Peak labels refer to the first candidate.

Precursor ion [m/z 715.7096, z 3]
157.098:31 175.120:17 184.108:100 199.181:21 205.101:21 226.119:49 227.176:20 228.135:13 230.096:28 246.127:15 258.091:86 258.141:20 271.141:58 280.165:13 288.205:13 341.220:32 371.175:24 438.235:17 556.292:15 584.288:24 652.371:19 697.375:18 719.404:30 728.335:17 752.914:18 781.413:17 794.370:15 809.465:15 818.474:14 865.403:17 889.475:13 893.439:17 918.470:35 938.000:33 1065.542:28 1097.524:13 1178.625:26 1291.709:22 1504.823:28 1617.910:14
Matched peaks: 438.235 [y3 +YQK] | 652.371 [y5 +TL] | 781.413 [y6 +E] | 918.470 [y7 +H] | 1065.542 [y8 +F] | 1178.625 [y9 +L] | 1291.709 [y10 +I] | 1504.823 [y13 +GGV] | 752.914 [y13^2] | 1617.910 [y14 +I] | 809.465 [y14^2] | 889.475 [y15^2 +C[Carbamidomethyl]] | 938.000 [y16^2 +P] | 157.098 [b1 +[Carbamidomethyl]-V] | 271.141 [b2 +N] | 228.135 [IGG internal] | 371.175 [PC[Carbamidomethyl]I internal] | 584.288 [PC[Carbamidomethyl]IGGV internal]
Rank 1: [Carbamidomethyl]-VNPC[Carbamidomethyl]IGGVILFHETLYQK
Certainty: 80%
Other possibilities: none

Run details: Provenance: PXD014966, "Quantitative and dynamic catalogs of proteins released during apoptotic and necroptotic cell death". Sample source (organism): Homo sapiens. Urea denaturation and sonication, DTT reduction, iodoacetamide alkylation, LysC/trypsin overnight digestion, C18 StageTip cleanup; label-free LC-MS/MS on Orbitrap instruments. Proteolytic enzyme: trypsin. The fragments were produced by HCD.